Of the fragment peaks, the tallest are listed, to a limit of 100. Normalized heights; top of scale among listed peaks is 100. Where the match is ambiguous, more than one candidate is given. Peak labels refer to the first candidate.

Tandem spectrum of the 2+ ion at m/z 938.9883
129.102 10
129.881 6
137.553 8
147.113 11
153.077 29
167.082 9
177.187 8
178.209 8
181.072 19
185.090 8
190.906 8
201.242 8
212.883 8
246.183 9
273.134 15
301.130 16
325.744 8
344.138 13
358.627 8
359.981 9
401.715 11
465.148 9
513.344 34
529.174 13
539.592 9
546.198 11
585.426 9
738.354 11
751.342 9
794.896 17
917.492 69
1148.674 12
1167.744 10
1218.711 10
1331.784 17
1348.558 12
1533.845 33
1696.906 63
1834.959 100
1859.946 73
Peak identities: [(147.11, "y1"), (246.18, "y2"), (513.34, "y5"), (1218.71, "y11"), (1331.78, "y12"), (1533.85, "y14"), (1696.91, "y15"), (181.07, "b1"), (344.14, "b2"), (546.20, "b4"), (129.10, "y1-H2O"), (751.34, "b13-NH3^2"), (153.08, "a1")]
ID: [+43.0058]-HYSDLASRPFFPGLVK 40%
Precursor neutral mass: 1875.962 Da

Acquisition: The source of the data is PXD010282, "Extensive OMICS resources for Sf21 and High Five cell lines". The study covers Spodoptera frugiperda and Trichoplusia ni. Recorded for this sample: strain: High Five; material: cells; extract: tryptic peptides, high pH reversed-phase prefractionated; method: MaxQuant Andromeda peak list, HCD FTMS. The digesting enzyme was trypsin. Fragments with a clear isotope pattern were recalculated as singly charged ions.